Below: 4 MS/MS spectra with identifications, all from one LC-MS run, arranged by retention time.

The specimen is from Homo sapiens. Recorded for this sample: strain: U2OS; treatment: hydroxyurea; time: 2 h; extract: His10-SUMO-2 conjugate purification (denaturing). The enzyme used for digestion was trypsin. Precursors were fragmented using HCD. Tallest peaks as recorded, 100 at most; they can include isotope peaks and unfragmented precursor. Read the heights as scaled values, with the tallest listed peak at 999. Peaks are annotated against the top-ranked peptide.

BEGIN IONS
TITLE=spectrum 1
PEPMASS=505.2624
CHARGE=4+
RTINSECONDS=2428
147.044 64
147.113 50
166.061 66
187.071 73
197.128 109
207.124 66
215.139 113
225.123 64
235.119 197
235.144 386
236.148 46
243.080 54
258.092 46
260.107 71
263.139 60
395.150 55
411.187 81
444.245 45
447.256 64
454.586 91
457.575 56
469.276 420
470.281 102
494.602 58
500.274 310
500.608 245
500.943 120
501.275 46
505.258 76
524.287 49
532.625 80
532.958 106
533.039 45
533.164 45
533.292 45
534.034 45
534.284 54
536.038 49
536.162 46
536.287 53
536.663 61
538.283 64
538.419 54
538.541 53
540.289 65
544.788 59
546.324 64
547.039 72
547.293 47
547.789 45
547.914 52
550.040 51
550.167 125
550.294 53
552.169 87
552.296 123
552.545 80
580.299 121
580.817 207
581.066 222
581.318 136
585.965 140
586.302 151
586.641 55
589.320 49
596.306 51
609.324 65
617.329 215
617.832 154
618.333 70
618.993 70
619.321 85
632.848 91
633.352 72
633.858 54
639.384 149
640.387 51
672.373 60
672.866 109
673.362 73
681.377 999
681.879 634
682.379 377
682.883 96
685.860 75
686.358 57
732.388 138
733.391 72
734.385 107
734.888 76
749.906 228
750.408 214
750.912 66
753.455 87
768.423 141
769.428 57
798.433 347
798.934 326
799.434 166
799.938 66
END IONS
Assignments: 681.377 (y11++) | 681.879 (y11++ 13C) | 235.144 (a2) | 682.379 (y11++ 13C2) | 798.433 (y13++) | 798.934 (y13++ 13C) | 500.274 (y12+++) | 500.608 (y12+++ 13C) | 749.906 (y12++) | 750.408 (y12++ 13C) | 580.817 (y9-NH3++) | 799.434 (y13++ 13C2) | 586.302 (y14+++ 13C) | 585.965 (y14+++) | 581.318 (y9-NH3++ 13C) | 500.943 (y12+++ 13C2) | 672.866 (y11-NH3++) | 532.958 (y13+++ 13C) | 682.883 (y11++ 13C3) | 632.848 (y10++) | 454.586 (y11+++) | 532.625 (y13+++) | 505.258 (p++++) | 673.362 (y11-NH3++ 13C) | 633.352 (y10++ 13C) | 618.993 (y15+++) | 750.912 (y12++ 13C2) | 799.938 (y13++ 13C3) | 263.139 (b2) | 672.373 (y11-H2O++) | 586.641 (y14+++ 13C2) | 395.150 (internal C(cam)PH) | 633.858 (y10++ 13C2) | 147.113 (y1) | 236.148 (a2 13C) | 501.275 (y12+++ 13C3) | 533.292 (y13+++ 13C2)
Best candidate: YVC(cam)PHPSC(cam)GRLFRLQK
Posterior probability: 0.90
Mods: carbamidomethylation on C3 and carbamidomethylation on C8; Backbone bonds with an ion: 7 of 15

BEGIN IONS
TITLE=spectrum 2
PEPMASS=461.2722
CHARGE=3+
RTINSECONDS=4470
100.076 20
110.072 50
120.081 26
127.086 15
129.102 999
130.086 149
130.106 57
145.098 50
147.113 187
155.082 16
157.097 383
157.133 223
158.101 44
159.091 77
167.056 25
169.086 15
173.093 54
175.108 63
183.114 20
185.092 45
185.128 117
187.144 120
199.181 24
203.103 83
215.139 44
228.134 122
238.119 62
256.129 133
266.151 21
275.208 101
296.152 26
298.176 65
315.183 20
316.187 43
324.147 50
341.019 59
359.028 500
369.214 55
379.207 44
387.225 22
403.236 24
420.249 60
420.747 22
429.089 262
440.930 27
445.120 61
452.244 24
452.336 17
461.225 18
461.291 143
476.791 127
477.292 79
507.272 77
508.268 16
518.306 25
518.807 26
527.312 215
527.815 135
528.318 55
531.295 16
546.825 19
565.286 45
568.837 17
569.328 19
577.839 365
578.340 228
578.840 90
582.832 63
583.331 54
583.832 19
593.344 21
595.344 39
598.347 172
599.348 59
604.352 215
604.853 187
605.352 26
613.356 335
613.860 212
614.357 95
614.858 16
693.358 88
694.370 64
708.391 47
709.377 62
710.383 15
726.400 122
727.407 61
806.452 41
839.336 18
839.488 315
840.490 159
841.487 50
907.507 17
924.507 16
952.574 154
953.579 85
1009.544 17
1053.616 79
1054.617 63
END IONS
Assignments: 129.102 (a1) | 157.097 (b1) | 577.839 (y9++) | 613.356 (y10++) | 839.488 (y6) | 578.340 (y9++ 13C) | 527.312 (y8++) | 604.352 (y10-H2O++) | 613.860 (y10++ 13C) | 147.113 (y1) | 604.853 (y10-H2O++ 13C) | 598.347 (y4) | 840.490 (y6 13C) | 952.574 (y7) | 130.086 (y1-NH3) | 527.815 (y8++ 13C) | 476.791 (y7++) | 726.400 (y5) | 228.134 (b2) | 187.144 (internal TI-CO) | 275.208 (y2) | 614.357 (y10++ 13C2) | 578.840 (y9++ 13C2) | 953.579 (y7 13C) | 203.103 (internal TT) | 477.292 (y7++ 13C) | 1053.616 (y8) | 159.091 (Imm-W) | 298.176 (internal TTI-H2O) | 1054.617 (y8 13C) | 175.108 (internal TT-CO) | 709.377 (y5-NH3) | 727.407 (y5 13C) | 420.249 (y6++) | 599.348 (y4 13C) | 130.106 (a1 13C) | 528.318 (y8++ 13C2) | 173.093 (internal AT) | 145.098 (internal AT-CO) | 110.072 (Imm-H) | 324.147 (internal HW) | 841.487 (y6 13C2) | 565.286 (internal LQHW) | 185.092 (internal TT-H2O) | 158.101 (b1 13C) | 215.139 (internal TI) | 379.207 (internal LQH) | 316.187 (internal TTI) | 605.352 (y10-H2O++ 13C2) | 518.807 (y8-H2O++ 13C) | 296.152 (internal HW-CO) | 518.306 (y8-H2O++) | 452.244 (internal HWK) | 387.225 (internal ATTI) | 420.747 (y6++ 13C) | 315.183 (internal WK) | 569.328 (y9-NH3++) | 568.837 (y9-H2O++) | 155.082 (internal AT-H2O) | 614.858 (y10++ 13C3) | 710.383 (y5-NH3 13C)
Best candidate: (carb)-LATTILQHWKK
Posterior probability: 0.99
Mods: carbamylation on the N-terminus; Backbone bonds with an ion: 9 of 10

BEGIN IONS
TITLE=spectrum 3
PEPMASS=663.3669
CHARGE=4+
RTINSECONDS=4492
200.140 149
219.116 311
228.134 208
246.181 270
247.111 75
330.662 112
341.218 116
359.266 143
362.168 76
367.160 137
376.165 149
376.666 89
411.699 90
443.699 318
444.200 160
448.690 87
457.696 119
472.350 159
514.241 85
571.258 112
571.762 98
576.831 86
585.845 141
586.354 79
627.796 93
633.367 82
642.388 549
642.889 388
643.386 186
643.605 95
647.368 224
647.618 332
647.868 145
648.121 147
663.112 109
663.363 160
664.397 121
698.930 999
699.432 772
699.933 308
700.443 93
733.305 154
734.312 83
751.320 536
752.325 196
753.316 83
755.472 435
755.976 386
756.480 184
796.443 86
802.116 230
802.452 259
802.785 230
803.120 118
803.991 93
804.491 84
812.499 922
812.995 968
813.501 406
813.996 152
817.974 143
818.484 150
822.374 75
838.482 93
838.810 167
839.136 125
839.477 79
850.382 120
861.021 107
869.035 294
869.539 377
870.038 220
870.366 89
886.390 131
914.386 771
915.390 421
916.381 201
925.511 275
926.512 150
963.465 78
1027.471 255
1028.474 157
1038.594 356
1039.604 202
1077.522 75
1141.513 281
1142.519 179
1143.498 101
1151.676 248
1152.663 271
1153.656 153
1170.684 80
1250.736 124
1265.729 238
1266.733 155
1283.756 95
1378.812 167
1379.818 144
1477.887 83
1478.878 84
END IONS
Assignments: 698.930 (y12++) | 812.995 (y14++ 13C) | 812.499 (y14++) | 699.432 (y12++ 13C) | 914.386 (b7) | 642.388 (y11++) | 751.320 (b6) | 755.472 (y13++) | 915.390 (b7 13C) | 813.501 (y14++ 13C2) | 642.889 (y11++ 13C) | 755.976 (y13++ 13C) | 869.539 (y15++ 13C) | 647.618 (p-CH4SO++++ 13C) | 219.116 (a2) | 699.933 (y12++ 13C2) | 869.035 (y15++) | 1141.513 (b9) | 1152.663 (y10-H2O) | 246.181 (y2) | 802.452 (y20+++ 13C) | 1027.471 (b8) | 802.116 (y20+++) | 802.785 (y20+++ 13C2) | 647.368 (p-CH4SO++++) | 870.038 (y15++ 13C2) | 228.134 (internal LN) | 752.325 (b6 13C) | 643.386 (y11++ 13C2) | 756.480 (y13++ 13C2) | 1142.519 (b9 13C) | 663.363 (p++++) | 472.350 (y4) | 1028.474 (b8 13C) | 733.305 (b6-H2O) | 813.996 (y14++ 13C3) | 200.140 (internal LN-CO) | 376.165 (b6++) | 648.121 (p-CH4SO++++ 13C3) | 647.868 (p-CH4SO++++ 13C2) | 359.266 (y3) | 585.845 (y10++) | 367.160 (b6-H2O++) | 886.390 (a7) | 850.382 (b7-CH4SO) | 457.696 (b7++) | 803.120 (y20+++ 13C3) | 341.218 (internal LNI) | 571.258 (b9++) | 571.762 (b9++ 13C) | 627.796 (b10++) | 376.666 (b6++ 13C) | 448.690 (b7-H2O++) | 514.241 (b8++) | 734.312 (b6-H2O 13C) | 1170.684 (y10) | 1077.522 (b9-CH4SO) | 247.111 (b2)
Best candidate: M(ox)VSRC(cam)TYLNILLQTRSPEILVK
Posterior probability: 0.99
Mods: oxidation on M1 and carbamidomethylation on C5; Backbone bonds with an ion: 11 of 21

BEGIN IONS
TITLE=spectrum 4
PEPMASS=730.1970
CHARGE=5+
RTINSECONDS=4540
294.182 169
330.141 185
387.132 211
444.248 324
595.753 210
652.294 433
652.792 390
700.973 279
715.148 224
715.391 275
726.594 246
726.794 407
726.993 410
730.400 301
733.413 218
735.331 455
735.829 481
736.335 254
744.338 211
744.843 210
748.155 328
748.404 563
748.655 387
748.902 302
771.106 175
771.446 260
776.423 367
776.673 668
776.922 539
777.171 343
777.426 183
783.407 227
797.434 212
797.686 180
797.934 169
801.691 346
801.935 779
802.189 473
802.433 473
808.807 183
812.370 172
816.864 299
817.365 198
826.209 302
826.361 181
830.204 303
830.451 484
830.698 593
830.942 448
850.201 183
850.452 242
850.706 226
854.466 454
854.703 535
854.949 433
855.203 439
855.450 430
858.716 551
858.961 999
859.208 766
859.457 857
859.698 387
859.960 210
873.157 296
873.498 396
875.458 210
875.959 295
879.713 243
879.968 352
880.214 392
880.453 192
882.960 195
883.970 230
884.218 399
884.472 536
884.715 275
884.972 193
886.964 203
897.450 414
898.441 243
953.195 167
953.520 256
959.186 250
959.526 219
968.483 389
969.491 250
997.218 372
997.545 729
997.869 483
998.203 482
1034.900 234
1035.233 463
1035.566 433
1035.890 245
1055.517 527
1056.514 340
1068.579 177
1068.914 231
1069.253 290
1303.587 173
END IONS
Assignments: 997.545 (y25+++ 13C) | 1035.233 (y26+++ 13C) | 1035.566 (y26+++ 13C2) | 726.993 (p-NH3^5 13C2) | 726.794 (p-NH3^5 13C) | 873.498 (y22+++ 13C) | 997.218 (y25+++) | 776.423 (y7-NH3) | 444.248 (y4) | 873.157 (y22+++) | 1069.253 (y27+++ 13C2) | 726.594 (p-NH3^5) | 850.452 (b15++) | 1034.900 (y26+++) | 1068.914 (y27+++ 13C) | 1068.579 (y27+++)
Best candidate: LTNNTLDQEGHIILHSMHRYLPRLHLVPAEK as its M+1 isotope
Posterior probability: 0.90
Mods: none; Backbone bonds with an ion: 6 of 30